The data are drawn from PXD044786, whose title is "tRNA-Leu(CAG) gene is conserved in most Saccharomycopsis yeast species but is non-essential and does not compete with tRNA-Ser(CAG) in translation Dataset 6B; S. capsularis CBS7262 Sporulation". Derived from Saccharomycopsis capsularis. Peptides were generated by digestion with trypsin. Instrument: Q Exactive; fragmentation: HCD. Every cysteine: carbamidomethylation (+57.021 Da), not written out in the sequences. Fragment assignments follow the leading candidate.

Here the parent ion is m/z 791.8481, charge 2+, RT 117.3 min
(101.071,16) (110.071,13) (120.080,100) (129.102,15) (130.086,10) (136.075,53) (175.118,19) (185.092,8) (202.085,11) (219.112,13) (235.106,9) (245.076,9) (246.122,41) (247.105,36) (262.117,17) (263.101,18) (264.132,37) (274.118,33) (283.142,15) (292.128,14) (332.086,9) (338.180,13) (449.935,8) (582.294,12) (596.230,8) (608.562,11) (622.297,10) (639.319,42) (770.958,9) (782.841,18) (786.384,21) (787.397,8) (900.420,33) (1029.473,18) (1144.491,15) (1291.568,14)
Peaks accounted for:
m/z 175.12: y1
m/z 338.18: y2
m/z 582.29: y4
m/z 639.32: y5
m/z 786.38: y6
m/z 900.42: y7
m/z 1029.47: y8
m/z 1144.49: y9
m/z 1291.57: y10
m/z 292.13: b2
m/z 622.30: y5-NH3
m/z 274.12: b2-H2O
m/z 101.07: a1
m/z 264.13: a2
m/z 782.84: precursor-H2O++
m/z 235.11: int FD-CO
m/z 245.08: int DE
m/z 262.12: int NF
m/z 263.10: int FD
m/z 120.08: imm(F)
m/z 136.08: imm(Y)
Sequence: QYFDENFGPFYR [99%]
Calculated monoisotopic mass: 1581.6888 Da
Explained intensity: 71%
Bond coverage: 9 of 11
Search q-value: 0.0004
Protein match: Sphingolipid transporter (DASC09_022450, A0AAV5QK93)
Protein positions: 401-412
Precursor neutral mass: 1581.682 Da
Stretches of unproven order: Q1-Y2, P9-F10